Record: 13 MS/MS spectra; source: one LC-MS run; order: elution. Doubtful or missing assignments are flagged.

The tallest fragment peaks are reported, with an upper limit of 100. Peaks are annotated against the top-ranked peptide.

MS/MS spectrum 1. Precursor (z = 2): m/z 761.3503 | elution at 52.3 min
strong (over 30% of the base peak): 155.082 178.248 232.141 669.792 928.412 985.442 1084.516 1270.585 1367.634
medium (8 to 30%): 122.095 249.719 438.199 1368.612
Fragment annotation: {"1367.634": "y15", "985.442": "y11", "1084.516": "y12", "928.412": "y10", "1270.585": "y14", "232.141": "y2", "155.082": "b2", "438.199": "b5"}
Sequences that fit: {"GPPGEVGPAGPSGDN(+0.98)GR": 0.85}
Calculated monoisotopic mass: 1520.6855 Da
Cleavages seen: 6 of 16
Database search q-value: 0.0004
Protein's organism: Caenorhabditis elegans

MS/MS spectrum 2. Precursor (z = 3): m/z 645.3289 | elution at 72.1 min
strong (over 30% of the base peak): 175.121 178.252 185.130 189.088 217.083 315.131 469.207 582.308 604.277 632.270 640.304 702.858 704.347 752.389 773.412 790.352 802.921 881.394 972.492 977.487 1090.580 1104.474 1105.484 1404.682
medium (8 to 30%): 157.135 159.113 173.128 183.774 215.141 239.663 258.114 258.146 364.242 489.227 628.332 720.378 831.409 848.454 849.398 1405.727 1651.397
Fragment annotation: {"217.083": "b2", "702.858": "y12++", "1090.580": "y9", "189.088": "a2", "1404.682": "y12", "802.921": "y14++", "752.389": "y13++", "977.487": "y8", "315.131": "N(+0.98)AQ internal", "720.378": "y6", "848.454": "y7", "258.146": "y4-NH3++", "831.409": "y7-NH3"}
Sequences that fit: {"SEITVN(+0.98)AQLEQSTEQKK": 0.90, "SEITVNAQ(+0.98)LEQSTEQKK": 0.05}
Calculated monoisotopic mass: 1932.9640 Da
Cleavages seen: 8 of 16
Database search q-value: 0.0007
Protein's organism: Caenorhabditis elegans

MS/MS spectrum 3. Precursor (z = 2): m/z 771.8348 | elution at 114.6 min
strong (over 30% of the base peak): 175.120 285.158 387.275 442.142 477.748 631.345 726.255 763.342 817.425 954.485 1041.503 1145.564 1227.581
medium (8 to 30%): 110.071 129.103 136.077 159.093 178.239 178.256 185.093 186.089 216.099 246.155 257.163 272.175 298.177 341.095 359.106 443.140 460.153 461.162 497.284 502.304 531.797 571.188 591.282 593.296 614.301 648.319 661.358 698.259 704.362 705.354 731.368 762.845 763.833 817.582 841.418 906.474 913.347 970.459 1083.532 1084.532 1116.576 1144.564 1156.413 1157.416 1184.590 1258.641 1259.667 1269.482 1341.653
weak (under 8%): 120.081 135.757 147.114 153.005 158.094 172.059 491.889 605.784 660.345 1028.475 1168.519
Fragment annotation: {"817.425": "y6", "954.485": "y7", "387.275": "y3", "631.345": "y5", "175.120": "y1", "763.342": "p-NH3++", "442.142": "b4-H2O", "726.255": "b6", "477.748": "y7++", "1084.532": "y8 M+1", "341.095": "b3-H2O", "1083.532": "y8", "460.153": "b4", "110.071": "imm(H)", "1157.416": "b9 M+1", "502.304": "y4", "1156.413": "b9", "1184.590": "y9", "359.106": "b3", "698.259": "a6", "762.845": "p-H2O++", "257.163": "y2-NH3", "648.319": "y10++", "571.188": "b5-H2O", "159.093": "imm(W)", "1269.482": "b10", "158.094": "y1-NH3"}
Sequences that fit: {"C(+57.02)SQ(-17.03)TEHWEDLVR": 0.75}

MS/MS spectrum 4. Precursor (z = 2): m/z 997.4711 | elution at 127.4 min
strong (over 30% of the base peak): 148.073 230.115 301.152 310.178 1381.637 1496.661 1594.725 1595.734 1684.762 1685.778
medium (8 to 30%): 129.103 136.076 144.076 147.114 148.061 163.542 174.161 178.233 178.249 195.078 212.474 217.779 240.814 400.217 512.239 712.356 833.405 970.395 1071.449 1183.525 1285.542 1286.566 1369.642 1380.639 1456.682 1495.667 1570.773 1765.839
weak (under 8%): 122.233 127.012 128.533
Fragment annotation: {"230.115": "b2", "301.152": "b3", "310.178": "y2", "1685.778": "b16 M+1", "1595.734": "y14 M+1", "1594.725": "y14", "1684.762": "b16", "1495.667": "y13", "512.239": "y4", "400.217": "b4", "1380.639": "y12", "1183.525": "b11", "147.114": "y1", "129.103": "y1-H2O", "1369.642": "b13", "712.356": "y6", "136.076": "imm(Y)"}
Sequences that fit: {"TQAVVDGEFVDVSLSDYK plus a sodium ion in place of a proton (+21.982 Da), site not determined": 0.90}
Protein's organism: Caenorhabditis elegans

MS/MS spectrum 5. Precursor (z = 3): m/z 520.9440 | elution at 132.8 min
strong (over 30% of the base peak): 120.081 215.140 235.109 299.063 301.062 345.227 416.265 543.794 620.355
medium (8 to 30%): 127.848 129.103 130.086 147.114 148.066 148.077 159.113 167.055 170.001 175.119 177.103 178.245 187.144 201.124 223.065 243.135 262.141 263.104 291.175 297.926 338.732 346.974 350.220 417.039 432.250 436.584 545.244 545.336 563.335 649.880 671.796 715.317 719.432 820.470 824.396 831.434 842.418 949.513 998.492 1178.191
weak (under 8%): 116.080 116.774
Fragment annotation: {"620.355": "y6", "235.109": "a2", "416.265": "y4", "120.081": "imm(F)", "543.794": "y10++", "345.227": "y3", "820.470": "y8", "263.104": "b2", "842.418": "b7", "949.513": "y9", "824.396": "b7-H2O", "563.335": "y5", "719.432": "y7", "175.119": "y1", "998.492": "b9", "649.880": "y12++", "350.220": "LVH internal", "201.124": "TV internal"}
Sequences that fit: {"N(+0.98)FLVHETVGFAGIR": 0.98}
Calculated monoisotopic mass: 1559.8096 Da
Cleavages seen: 10 of 13
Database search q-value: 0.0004
Protein's organism: Caenorhabditis elegans

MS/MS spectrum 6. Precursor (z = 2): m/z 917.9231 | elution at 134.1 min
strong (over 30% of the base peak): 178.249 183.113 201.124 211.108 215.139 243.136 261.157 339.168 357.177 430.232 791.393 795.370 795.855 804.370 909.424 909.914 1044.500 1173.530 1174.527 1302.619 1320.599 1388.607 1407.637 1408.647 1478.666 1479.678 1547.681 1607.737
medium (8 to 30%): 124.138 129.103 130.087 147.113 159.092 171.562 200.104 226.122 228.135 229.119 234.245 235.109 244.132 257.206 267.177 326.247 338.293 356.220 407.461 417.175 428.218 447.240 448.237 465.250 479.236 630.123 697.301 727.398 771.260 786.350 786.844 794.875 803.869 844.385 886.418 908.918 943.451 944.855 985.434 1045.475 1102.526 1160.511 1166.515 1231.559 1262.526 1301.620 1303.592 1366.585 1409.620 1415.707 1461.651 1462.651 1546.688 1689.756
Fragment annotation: nothing assigned
Sequences that fit: no confident match

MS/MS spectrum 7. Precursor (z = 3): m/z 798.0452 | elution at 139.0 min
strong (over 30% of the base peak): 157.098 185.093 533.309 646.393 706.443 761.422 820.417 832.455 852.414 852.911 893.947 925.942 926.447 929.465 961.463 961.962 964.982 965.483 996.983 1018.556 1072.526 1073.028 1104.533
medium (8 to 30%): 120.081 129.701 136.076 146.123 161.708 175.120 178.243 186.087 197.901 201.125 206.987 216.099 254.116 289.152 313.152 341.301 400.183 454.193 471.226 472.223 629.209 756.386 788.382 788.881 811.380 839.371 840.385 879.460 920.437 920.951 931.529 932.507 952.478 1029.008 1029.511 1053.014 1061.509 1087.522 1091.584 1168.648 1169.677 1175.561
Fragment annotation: nothing assigned
Sequences that fit: unknown

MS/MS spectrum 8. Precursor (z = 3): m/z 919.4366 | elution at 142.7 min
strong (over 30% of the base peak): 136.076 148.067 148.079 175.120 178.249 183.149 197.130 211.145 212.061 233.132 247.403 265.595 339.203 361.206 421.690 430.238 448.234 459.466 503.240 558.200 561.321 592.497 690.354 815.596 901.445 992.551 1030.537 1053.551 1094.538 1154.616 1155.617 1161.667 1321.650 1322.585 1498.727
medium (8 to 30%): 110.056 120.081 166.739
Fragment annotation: {"448.234": "y3", "1094.538": "y9", "1030.537": "y9-CH4SO", "1498.727": "b17", "561.321": "y4", "690.354": "y5", "361.206": "y2", "136.076": "imm(Y)", "175.120": "y1"}
Sequences that fit: {"AGDLLGSGTVSGPEEGAYGSM(+15.99)LELSWR picked at isotope +1": 0.60}

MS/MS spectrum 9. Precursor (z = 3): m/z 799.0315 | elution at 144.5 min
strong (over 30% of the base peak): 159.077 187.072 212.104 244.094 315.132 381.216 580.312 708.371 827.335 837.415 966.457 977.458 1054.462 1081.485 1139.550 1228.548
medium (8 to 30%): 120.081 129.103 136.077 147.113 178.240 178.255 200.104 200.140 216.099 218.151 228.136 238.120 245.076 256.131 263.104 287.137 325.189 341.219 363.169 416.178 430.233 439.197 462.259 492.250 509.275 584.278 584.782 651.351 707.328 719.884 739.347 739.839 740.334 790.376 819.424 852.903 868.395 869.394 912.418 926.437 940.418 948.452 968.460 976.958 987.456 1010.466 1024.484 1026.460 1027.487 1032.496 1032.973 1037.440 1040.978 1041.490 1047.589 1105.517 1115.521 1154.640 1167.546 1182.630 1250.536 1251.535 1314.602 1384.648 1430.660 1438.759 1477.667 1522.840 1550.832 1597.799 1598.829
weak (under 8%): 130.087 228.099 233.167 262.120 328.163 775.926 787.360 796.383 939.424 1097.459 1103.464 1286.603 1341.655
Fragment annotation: nothing assigned
Sequences that fit: none found

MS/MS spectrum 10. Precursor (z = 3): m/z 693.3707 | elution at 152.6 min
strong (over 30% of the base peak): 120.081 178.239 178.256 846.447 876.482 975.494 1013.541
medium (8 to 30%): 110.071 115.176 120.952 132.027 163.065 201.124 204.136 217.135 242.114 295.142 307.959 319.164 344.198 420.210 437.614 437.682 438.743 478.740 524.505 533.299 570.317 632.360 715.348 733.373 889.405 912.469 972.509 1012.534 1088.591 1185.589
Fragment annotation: {"975.494": "b8", "876.482": "y8", "846.447": "b7", "120.081": "imm(F)", "632.360": "y6", "344.198": "PFV internal", "533.299": "y5", "420.210": "y4", "733.373": "b6", "438.743": "y8++", "1185.589": "b10-NH3", "1088.591": "b9", "715.348": "b6-H2O", "319.164": "y3", "972.509": "y9-H2O", "204.136": "y2", "110.071": "imm(H)"}
Sequences that fit: {"ALHFTYLEINPFVLTN(+0.98)GK": 0.98}
Calculated monoisotopic mass: 2077.0884 Da
Cleavages seen: 10 of 17
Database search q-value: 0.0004
Protein's organism: Caenorhabditis elegans

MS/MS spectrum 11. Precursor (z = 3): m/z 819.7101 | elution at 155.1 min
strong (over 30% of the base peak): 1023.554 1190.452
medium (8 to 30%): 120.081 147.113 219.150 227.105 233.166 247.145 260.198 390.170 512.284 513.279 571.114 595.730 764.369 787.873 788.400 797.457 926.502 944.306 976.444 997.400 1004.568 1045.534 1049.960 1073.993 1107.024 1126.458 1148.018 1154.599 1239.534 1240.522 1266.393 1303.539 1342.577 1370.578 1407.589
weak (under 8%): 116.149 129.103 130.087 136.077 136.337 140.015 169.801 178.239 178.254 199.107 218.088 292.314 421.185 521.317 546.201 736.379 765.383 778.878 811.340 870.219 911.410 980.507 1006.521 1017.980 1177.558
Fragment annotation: {"1023.554": "y8", "1190.452": "b9", "512.284": "y8++", "219.150": "a2", "1303.539": "b10", "247.145": "b2", "1126.458": "b9-CH4SO", "926.502": "y7", "797.457": "y6", "260.198": "y2", "120.081": "imm(F)", "390.170": "IM(+15.99)E internal", "1154.599": "y9", "147.113": "y1", "764.369": "PEYLNF internal", "227.105": "PE internal", "1239.534": "b10-CH4SO", "1370.578": "b11-CH4SO", "1006.521": "y8-NH3", "521.317": "y4", "765.383": "y12-H2O++", "911.410": "y14++", "199.107": "PE-CO internal", "129.103": "y1-H2O", "130.087": "y1-NH3", "136.077": "imm(Y)"}
Sequences that fit: {"VFIM(+15.99)ENC(+57.02)EELMPEYLNFIK, carrying a sodium ion in place of a proton (+21.982 Da) at an undetermined site": 0.90}
Protein's organism: Caenorhabditis elegans

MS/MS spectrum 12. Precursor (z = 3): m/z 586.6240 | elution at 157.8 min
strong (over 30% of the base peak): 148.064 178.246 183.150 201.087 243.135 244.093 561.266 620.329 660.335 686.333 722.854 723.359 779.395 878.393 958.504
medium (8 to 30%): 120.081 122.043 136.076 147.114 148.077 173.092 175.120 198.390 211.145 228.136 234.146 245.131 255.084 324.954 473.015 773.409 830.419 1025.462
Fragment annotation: {"201.087": "b2", "620.329": "y6", "723.359": "y13++ M+1", "779.395": "y14++", "878.393": "b8", "722.854": "y13++", "120.081": "imm(F)", "147.114": "y1", "1025.462": "b9", "173.092": "a2", "234.146": "y2"}
Sequences that fit: {"AEINEAVEFIESVASK with a sodium ion in place of a proton (+21.982 Da) (unlocalised)": 0.40}

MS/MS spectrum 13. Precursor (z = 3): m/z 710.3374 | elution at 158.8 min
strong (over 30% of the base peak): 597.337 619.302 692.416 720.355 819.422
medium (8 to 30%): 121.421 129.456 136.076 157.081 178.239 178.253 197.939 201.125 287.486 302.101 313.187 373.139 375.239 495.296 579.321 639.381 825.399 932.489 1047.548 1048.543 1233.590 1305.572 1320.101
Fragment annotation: {"720.355": "y6", "819.422": "y7", "619.302": "y5", "1233.590": "y11", "375.239": "y3", "1048.543": "y9 M+1", "201.125": "VT internal", "373.139": "AGED internal", "1047.548": "y9", "932.489": "y8", "302.101": "GED internal"}
Sequences that fit: {"MFGDM(+15.99)LLAGEDLVTEDSLR picked at isotope +1": 0.55, "M(+15.99)FGDMLLAGEDLVTEDSLR picked at isotope +1": 0.35}
Protein's organism: Caenorhabditis elegans

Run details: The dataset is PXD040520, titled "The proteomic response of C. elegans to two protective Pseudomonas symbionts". The material is from Caenorhabditis elegans. Conditions of this sample: material: whole body; genotype: wild type; treatment: Pseudomonas lurida MYb11; time: 12 h post L4 (young adult); medium: peptone-free medium plates. Digestion was done with trypsin. Spectra from Orbitrap Fusion Lumos, fragmentation method HCD.